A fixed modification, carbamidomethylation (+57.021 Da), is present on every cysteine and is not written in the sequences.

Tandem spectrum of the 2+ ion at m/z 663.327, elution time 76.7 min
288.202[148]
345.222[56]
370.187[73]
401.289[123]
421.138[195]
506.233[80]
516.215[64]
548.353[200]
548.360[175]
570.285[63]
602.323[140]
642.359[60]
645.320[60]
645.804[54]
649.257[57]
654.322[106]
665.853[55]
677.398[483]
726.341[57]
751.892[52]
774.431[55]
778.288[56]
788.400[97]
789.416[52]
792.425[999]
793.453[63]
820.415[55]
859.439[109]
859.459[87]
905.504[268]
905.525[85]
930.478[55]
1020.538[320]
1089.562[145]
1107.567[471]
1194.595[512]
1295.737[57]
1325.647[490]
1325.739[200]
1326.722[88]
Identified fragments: 288.20 y_2; 401.29 y_3; 421.14 b_4; 516.22 b_5-H2O; 548.35 y_4; 649.26 b_6; 654.32 prec-H2O++; 677.40 y_5; 778.29 b_7; 792.43 y_6; 905.50 y_7; 1020.54 y_8; 1089.56 y_9-H2O; 1107.57 y_9; 1194.60 y_10; 1325.65 prec
Proposed sequence: MSSDLDEFILR
ID confidence: 0.99
Modifications: none | Molecular formula: C57H92N14O20S | Calculated mass: 1324.6333 Da | Share of listed intensity explained: 71% | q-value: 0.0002 | Measured neutral mass: 1324.639 Da | Stretches of unproven order: L10-R11

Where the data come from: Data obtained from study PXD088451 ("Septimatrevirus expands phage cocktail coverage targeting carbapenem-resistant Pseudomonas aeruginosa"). Proteins were cut into peptides with trypsin. These spectra were measured on timsTOF HT.